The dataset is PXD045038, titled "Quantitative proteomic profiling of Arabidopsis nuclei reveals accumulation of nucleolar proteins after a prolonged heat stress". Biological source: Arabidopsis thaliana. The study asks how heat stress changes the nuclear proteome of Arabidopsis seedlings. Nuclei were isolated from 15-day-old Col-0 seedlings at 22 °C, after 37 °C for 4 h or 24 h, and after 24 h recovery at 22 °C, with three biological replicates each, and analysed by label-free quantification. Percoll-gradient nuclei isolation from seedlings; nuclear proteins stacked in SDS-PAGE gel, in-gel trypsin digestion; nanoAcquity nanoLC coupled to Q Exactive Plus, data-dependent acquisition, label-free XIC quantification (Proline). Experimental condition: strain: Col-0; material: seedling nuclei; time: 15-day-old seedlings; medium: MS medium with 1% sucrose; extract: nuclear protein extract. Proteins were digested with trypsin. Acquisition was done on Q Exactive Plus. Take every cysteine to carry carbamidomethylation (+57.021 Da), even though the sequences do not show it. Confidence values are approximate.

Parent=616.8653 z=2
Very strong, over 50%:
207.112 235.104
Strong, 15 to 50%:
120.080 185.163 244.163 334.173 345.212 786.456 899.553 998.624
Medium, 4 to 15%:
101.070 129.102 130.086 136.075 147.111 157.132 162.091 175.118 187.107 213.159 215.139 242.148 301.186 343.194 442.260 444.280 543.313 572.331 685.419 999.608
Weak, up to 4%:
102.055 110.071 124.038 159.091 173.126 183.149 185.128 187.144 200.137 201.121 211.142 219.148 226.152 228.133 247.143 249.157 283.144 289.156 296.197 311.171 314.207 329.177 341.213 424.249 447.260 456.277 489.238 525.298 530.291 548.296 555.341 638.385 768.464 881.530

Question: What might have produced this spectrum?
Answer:
1. SFVITIQVTPK 0.99

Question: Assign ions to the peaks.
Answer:
immonium Q: 101.07
immonium F: 120.08
y1-H2O+: 129.10
y1-NH3+: 130.09
y1+: 147.11
internal VT-CO: 173.13
internal VI-CO: 185.16
internal IT-CO: 187.14
internal QV-CO: 200.14
internal VT: 201.12
a2+: 207.11
internal VI: 213.16
internal IT: 215.14
internal FV-CO: 219.15
y2-H2O+: 226.15
internal QV: 228.13
b2+: 235.10
internal IQ: 242.15
y2+: 244.16
internal FV: 247.14
internal VIT-H2O: 296.20
internal VIT: 314.21
b3+: 334.17
internal TIQ: 343.19
y3+: 345.21
internal TIQV: 442.26
y4+: 444.28
b4+: 447.26
internal ITIQ: 456.28
b5-H2O+: 530.29
b5+: 548.30
y5+: 572.33
y6+: 685.42
y7-H2O+: 768.46
y7+: 786.46
y8-H2O+: 881.53
y8+: 899.55
y9+: 998.62